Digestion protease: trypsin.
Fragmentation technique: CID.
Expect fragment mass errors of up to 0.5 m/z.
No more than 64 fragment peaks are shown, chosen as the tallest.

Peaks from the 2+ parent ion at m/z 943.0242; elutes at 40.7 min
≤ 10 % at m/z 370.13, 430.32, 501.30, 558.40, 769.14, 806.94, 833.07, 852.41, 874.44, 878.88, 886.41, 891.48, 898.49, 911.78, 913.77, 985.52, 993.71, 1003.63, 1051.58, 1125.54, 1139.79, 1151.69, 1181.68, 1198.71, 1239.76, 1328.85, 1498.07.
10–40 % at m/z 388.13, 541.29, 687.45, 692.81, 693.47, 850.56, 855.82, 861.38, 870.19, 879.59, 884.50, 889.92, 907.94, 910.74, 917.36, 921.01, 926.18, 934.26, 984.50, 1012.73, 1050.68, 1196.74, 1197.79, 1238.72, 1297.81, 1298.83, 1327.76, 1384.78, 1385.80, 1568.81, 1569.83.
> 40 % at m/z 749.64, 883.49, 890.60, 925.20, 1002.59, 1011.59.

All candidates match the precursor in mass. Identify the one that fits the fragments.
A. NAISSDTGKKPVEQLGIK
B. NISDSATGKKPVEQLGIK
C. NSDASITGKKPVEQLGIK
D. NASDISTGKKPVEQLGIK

D. Matched b and y fragment ions: 17 for A, 16 for B, 19 for C and 23 for D.

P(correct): 0.99
Interpreted peaks: 370.13 (b4-18), 388.13 (b4), 430.32 (y4), 501.30 (b5), 541.29 (y5-17), 558.40 (y5), 687.45 (y6), 749.64 (y14^2), 806.94 (y15^2), 850.56 (y16^2), 870.19 (b17^2), 874.44 (b9), 883.49 (y8), 884.50 (y8 13C), 934.26 (prec-18^2), 984.50 (b10-18), 993.71 (y9-18), 1002.59 (b10), 1003.63 (b10 13C), 1011.59 (y9), 1012.73 (y9 13C), 1139.79 (y10), 1181.68 (b12-17), 1196.74 (y11), 1197.79 (y11 13C), 1297.81 (y12), 1298.83 (y12 13C), 1327.76 (b13), 1328.85 (b13 13C), 1384.78 (y13), 1385.80 (y13 13C), 1568.81 (b15), 1569.83 (b15 13C)